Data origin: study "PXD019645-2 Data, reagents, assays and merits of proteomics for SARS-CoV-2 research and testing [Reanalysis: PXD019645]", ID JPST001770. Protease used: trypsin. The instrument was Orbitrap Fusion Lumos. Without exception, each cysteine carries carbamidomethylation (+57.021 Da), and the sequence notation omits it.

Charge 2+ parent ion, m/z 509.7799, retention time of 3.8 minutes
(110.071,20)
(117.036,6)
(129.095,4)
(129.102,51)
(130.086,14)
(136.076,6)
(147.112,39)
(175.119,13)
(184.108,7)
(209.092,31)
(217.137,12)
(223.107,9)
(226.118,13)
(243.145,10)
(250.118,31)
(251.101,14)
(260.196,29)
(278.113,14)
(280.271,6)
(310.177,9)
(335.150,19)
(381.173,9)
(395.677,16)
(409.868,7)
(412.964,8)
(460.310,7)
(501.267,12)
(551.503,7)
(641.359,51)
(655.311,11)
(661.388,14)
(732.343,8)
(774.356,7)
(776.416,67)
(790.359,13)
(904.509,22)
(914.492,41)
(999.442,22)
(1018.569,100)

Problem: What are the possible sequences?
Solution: NKDSNSIIK [very strong, 99%]

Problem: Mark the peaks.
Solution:
- y1-H2O, 129.102
- y1-NH3, 130.086
- y1, 147.112
- b4²⁺, 223.107
- b2-NH3, 226.118
- b2, 243.145
- y2, 260.196
- y4, 460.310
- precursor-NH3²⁺, 501.267
- y6, 661.388
- y7, 776.416
- y8, 904.509

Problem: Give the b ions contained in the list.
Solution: b2 and b4.

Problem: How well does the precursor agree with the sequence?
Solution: Error -0.2 ppm vs. calculated m/z 509.7800.

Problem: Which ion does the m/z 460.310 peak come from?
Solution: The peak at m/z 460.310 is assigned to y4, which represents the last 4 residues (SIIK), charge 1+.

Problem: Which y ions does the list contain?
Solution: y1, y2, y4, y6, y7 and y8.